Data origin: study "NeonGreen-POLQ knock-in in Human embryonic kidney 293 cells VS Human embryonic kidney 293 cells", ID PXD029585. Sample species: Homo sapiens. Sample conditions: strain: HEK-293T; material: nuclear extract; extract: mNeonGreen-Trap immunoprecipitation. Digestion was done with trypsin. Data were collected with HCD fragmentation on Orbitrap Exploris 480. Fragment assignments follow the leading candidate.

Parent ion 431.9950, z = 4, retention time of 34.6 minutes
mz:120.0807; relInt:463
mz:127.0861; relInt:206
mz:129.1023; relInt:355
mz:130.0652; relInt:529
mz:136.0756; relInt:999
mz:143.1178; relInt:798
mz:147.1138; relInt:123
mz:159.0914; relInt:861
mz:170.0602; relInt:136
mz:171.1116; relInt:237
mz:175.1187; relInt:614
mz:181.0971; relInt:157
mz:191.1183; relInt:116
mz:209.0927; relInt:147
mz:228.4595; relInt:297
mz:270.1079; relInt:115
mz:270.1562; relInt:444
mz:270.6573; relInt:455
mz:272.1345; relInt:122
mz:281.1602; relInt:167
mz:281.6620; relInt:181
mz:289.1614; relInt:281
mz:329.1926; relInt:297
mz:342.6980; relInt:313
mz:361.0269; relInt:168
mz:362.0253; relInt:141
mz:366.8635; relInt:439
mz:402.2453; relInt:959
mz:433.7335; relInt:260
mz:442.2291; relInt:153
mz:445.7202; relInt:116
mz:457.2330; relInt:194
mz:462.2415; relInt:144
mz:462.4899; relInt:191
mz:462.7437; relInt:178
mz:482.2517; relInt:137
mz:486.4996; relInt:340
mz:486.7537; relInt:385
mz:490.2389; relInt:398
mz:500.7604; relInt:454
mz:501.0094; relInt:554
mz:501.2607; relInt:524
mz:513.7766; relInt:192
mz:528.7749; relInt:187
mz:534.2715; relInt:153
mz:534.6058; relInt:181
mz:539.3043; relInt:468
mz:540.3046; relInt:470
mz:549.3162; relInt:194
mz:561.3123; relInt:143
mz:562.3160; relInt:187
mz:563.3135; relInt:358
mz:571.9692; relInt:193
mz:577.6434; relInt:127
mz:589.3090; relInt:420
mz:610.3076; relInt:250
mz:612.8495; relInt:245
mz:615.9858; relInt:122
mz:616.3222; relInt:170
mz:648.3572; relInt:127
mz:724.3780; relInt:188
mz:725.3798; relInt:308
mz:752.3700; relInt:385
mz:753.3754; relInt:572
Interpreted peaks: 175.1187 y1 +R; 329.1926 y3 +PG; 457.2330 b7^2; 513.7766 b8^2 +I; 563.3135 b9^2 +V; 612.8495 b10^2 +V; 648.3572 b11^2 +A
Peptide candidates:
1. M(ox)LNRRPEIVVATPGR (confidence 0.90)
Chemical formula: C73H129N25O21S
Calculated mass: 1723.9516 Da
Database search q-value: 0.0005
From protein: ATP-dependent RNA helicase DDX24 (DDX24, Q9GZR7)
Location: 433-447
Protein's organism: Homo sapiens
Stretches of unproven order: M1-E7, P13-G14
Likely also present: AFRDVYHLNR (3+), giving 289.1614 y2; 402.2453 y3; 490.2389 b4; 539.3043 y4; 589.3090 b5; 752.3700 b6